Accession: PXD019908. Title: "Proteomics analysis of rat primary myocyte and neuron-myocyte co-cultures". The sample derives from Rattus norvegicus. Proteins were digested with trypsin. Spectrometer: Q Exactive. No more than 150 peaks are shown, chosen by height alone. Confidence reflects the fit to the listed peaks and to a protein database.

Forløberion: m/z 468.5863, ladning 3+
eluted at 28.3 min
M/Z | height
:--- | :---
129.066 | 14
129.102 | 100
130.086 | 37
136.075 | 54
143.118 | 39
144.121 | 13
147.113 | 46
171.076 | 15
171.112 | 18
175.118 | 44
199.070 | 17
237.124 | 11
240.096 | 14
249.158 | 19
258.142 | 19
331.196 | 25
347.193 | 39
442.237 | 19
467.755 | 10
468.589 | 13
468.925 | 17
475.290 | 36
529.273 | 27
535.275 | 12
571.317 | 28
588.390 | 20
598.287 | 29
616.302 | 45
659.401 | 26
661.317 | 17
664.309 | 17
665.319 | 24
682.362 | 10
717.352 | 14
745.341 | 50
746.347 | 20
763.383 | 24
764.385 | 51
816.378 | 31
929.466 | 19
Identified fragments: 147.113 y1 +K | 347.193 y3 +AE | 475.290 y4 +K | 659.401 y6 +AL | 442.237 b4 | 529.273 b5 +S | 616.302 b6 +S | 745.341 b7 +E | 816.378 b8 +A | 929.466 b9 +L | 129.102 y1-H2O | 130.086 y1-NH3 | 258.142 y2-H2O | 598.287 b6-H2O | 717.352 a7 | 468.589 precursor+++ | 468.925 precursor+++ M+1 | 746.347 b7 M+1
Call: VRGESSEALKAEK
Assignment confidence: near certain
Close rivals: nothing close
Mods: none
Molecular formula: C58H102N18O22
Mass error: -3.2 ppm
Backbone bonds with an ion: 8 of 12
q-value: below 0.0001